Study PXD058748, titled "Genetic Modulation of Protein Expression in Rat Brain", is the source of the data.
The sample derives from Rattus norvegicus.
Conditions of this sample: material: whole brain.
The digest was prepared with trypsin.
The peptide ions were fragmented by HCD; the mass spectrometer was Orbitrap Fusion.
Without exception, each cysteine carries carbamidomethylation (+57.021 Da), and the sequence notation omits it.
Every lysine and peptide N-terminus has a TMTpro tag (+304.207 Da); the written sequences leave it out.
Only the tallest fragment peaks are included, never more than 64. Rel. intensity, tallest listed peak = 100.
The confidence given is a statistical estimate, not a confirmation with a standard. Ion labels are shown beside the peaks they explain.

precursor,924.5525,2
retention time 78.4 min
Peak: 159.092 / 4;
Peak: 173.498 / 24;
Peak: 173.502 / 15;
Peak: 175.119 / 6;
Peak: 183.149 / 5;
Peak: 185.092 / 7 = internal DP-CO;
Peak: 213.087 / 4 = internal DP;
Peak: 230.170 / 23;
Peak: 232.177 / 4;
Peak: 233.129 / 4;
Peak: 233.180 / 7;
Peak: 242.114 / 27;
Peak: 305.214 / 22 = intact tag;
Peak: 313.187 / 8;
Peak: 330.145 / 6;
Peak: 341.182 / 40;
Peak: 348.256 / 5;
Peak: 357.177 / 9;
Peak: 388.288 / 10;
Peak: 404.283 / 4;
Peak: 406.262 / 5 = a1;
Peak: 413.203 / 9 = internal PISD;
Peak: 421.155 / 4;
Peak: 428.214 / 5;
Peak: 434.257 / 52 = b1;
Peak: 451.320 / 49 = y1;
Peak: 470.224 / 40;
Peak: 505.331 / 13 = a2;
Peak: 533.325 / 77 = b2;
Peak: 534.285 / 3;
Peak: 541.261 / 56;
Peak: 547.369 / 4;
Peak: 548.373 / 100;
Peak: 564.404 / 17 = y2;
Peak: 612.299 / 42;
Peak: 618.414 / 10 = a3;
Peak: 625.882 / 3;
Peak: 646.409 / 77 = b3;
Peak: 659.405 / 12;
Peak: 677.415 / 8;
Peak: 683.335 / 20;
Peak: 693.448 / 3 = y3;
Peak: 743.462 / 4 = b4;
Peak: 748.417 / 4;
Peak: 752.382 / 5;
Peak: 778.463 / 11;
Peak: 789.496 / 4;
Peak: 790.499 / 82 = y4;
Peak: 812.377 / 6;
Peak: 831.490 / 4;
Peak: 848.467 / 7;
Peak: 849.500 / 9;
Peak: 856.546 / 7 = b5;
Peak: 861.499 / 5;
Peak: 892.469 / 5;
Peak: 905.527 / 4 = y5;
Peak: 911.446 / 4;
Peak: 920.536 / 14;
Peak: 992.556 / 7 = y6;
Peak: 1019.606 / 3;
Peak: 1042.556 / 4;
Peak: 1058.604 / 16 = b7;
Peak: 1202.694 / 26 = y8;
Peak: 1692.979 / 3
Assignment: EVIPISDPELK
Estimated confidence: 99%
Other candidates: none close
Elemental formula: C72[13C]14H144N14[15N]4O25 | Matched intensity: 46% | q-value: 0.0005 | Neutral mass: 1847.090 Da | Residues whose order the peaks leave open: none